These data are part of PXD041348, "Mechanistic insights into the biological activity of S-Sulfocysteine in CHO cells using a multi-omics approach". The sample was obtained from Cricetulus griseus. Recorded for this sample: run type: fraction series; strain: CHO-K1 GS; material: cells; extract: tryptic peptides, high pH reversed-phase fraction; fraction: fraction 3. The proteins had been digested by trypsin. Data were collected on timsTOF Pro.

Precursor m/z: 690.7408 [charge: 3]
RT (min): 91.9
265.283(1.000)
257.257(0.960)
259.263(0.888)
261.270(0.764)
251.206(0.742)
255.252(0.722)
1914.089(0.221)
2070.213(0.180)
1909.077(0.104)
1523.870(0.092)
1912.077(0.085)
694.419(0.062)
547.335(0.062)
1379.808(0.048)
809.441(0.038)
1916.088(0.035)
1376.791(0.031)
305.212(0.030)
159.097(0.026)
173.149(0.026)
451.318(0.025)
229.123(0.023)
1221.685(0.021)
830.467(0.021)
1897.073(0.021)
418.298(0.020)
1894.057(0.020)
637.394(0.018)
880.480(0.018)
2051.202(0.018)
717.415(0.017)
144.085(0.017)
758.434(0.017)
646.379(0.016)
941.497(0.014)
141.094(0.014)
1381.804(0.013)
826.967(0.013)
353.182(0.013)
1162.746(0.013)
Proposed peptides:
#1 [TMTpro]-LEPNK[TMTpro]ADGWK[TMTpro] [90%]
Elemental formula: C76[13C]21H155N17[15N]6O25
Explained intensity: 10%
Observed mass: 2069.201 Da
Order not fixed by the main ion series: P3-N4
Peak annotations:
intact tag	305.212
b1	418.298
y1	451.318
b2	547.335
y2	637.394
y3	694.419
b8 2+	717.415
b4	758.434
y4	809.441
y9 2+	826.967
y5	880.480
b7	1376.791
y8	1523.870
precursor	2070.213